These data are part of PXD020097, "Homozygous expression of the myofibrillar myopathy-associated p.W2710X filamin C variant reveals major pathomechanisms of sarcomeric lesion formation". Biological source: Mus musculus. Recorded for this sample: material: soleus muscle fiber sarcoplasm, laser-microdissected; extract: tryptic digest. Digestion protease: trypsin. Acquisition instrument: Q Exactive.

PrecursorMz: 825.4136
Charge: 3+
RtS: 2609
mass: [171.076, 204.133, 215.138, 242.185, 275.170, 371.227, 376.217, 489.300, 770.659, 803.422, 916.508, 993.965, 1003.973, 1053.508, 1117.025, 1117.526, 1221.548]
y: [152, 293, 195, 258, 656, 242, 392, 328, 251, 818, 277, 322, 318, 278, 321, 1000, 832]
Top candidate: none found